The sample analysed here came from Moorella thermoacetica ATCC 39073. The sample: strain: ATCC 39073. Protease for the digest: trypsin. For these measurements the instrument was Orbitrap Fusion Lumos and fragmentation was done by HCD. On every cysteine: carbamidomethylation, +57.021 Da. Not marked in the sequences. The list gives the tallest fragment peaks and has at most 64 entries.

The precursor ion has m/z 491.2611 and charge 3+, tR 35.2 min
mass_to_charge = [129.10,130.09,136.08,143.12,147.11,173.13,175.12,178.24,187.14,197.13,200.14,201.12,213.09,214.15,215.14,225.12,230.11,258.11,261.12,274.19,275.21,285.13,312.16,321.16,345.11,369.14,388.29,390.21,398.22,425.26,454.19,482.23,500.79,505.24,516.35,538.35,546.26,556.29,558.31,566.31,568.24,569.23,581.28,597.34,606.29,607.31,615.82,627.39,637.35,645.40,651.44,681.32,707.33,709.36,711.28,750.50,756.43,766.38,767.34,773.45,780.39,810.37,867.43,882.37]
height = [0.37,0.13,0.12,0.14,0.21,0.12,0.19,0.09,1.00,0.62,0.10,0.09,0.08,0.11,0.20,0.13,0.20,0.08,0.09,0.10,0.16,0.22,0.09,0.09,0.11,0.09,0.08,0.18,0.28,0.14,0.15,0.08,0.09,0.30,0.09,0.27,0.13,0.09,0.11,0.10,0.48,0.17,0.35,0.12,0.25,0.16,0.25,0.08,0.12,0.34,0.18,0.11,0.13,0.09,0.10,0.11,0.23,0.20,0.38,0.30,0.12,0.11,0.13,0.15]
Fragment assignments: y1-H2O+ at 129.10, y1-NH3+ at 130.09, y1+ at 147.11, a2+ at 214.15, b2-NH3+ at 225.12, y2+ at 275.21, internal-DDN at 345.11, y3+ at 388.29, b4-H2O+ at 454.19, y8++ at 500.79, y4+ at 516.35, y9++ at 558.31, b5-H2O+ at 568.24, y10-NH3++ at 607.31, y10++ at 615.82, y5-H2O+ at 627.39, y5+ at 645.40, b6-H2O+ at 681.32, y6-NH3+ at 756.43, y6+ at 773.45, b7-NH3+ at 810.37
Potential peptides:
* QLDDNLQEQLKK | fairly confident, 90%
Modified residues: none
Calculated mass: 1470.7678 Da
Precursor error: -4.3 ppm
Intensity explained: 33%
Bond coverage: 9 of 11
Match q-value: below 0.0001
Observed mass: 1470.761 Da
Order not fixed by the main ion series: Q1-L2, N5-L6